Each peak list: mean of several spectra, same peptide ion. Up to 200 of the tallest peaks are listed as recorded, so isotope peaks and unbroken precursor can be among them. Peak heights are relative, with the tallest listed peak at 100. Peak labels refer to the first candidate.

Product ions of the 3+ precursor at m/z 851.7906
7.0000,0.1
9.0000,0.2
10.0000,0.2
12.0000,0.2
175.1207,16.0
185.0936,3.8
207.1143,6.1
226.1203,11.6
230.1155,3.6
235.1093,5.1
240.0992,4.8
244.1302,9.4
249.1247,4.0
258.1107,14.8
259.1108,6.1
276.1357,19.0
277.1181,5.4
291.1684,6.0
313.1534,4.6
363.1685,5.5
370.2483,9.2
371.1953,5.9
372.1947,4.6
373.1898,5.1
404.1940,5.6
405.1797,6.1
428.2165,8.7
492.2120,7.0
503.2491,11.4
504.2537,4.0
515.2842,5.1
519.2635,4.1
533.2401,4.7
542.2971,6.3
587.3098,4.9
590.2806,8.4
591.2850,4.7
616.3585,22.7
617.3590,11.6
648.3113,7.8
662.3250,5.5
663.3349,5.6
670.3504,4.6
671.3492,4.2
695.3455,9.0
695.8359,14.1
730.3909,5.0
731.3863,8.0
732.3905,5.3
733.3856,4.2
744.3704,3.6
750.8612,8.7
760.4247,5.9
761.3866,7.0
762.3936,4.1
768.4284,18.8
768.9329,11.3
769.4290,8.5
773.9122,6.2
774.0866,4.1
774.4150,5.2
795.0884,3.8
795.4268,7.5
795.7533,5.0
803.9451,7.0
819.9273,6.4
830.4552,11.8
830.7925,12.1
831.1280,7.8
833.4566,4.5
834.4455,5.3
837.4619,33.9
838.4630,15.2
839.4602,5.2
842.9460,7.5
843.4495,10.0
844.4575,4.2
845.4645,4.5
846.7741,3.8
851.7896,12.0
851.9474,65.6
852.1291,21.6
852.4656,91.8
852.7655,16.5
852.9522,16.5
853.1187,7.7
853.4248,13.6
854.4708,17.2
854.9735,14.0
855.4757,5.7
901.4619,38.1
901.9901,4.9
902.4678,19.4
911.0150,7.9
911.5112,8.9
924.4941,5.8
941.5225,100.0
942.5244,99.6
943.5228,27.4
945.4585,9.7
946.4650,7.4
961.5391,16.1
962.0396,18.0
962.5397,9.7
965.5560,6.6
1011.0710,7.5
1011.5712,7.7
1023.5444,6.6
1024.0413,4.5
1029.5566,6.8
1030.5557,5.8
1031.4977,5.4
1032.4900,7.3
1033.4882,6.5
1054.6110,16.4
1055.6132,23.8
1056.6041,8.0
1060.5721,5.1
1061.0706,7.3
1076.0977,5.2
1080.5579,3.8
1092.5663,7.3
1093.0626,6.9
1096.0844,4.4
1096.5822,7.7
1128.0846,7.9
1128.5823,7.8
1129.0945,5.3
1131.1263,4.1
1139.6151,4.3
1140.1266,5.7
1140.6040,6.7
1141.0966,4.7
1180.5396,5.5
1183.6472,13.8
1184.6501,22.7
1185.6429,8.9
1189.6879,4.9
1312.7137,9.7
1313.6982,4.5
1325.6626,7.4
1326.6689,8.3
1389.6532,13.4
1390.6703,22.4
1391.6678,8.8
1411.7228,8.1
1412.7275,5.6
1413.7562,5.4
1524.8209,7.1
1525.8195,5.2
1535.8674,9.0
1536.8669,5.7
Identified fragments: 1535.8674 y14; 768.4284 y14^2+; 803.9451 y15^2+ +A; 854.4708 y16^2+ +T; 911.0150 y17^2+ +I; 961.5391 y18^2+ +T; 1011.0710 y19^2+ +V; 1139.6151 y21^2+ +QE; 276.1357 b2 +FQ; 404.1940 b3 +Q; 533.2401 b4 +E; 795.4268 y15-NH3^2+; 845.4645 y16-H2O^2+; 259.1108 b2-NH3; 851.7896 parent^3+; 768.9329 y14^2+ isotope; 769.4290 y14^2+ 2nd isotope; 852.1291 parent^3+ isotope; 854.9735 y16^2+ isotope; 855.4757 y16^2+ 2nd isotope; 911.5112 y17^2+ isotope; 962.0396 y18^2+ isotope; 962.5397 y18^2+ 2nd isotope; 1011.5712 y19^2+ isotope; 1140.1266 y21^2+ isotope; 1536.8669 y14 isotope
Rank 1: FQQEVTITAPNGLHTRPAAQFVK, probable
Elemental formula: C115H181N33O33
Calculated monoisotopic mass: 2552.3500 Da
Bond coverage: 8 of 22
Order not shown by the fragments: F1-Q2, P10-K23

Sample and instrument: Organism of origin: Escherichia coli. Method used for fragmentation: HCD.